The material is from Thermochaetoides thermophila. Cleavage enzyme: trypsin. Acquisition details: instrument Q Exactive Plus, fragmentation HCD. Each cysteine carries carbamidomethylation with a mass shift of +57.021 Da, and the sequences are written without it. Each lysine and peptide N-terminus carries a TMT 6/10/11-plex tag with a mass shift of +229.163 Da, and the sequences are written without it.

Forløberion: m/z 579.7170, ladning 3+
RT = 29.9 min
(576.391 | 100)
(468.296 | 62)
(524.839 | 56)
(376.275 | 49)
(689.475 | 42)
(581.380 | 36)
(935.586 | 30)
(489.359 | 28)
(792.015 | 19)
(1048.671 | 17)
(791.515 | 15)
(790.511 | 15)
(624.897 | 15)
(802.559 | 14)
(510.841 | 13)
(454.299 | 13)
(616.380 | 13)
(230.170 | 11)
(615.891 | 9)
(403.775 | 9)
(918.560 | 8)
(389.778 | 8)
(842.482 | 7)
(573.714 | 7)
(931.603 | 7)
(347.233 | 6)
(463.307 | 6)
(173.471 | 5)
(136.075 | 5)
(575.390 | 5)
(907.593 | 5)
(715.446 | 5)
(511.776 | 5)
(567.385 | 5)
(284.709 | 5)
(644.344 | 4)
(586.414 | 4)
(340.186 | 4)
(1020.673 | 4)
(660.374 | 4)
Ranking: {"RPIPLELLSIK": "99%"}
Modifications: only the fixed ones
Formula: C76[13C]8H147N17[15N]2O19
Calculated monoisotopic mass: 1736.1330 Da
Error: -2.2 ppm
Matched intensity: 79%
Backbone bonds with an ion: 7 of 10
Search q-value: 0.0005
Peak labels:
230.170: whole tag
340.186: int. PLE
347.233: b(4)++
376.275: y(1)
403.775: b(5)++
468.296: b(6)++
489.359: y(2)
524.839: b(7)++
573.714: prec-H2O+++
576.391: y(3)
581.380: b(8)++
615.891: b(9)-H2O++
616.380: b(9)-NH3++
624.897: b(9)++
689.475: y(4)
802.559: y(5)
907.593: a(6)
918.560: b(6)-NH3
931.603: y(6)
935.586: b(6)
1020.673: a(7)
1048.671: b(7)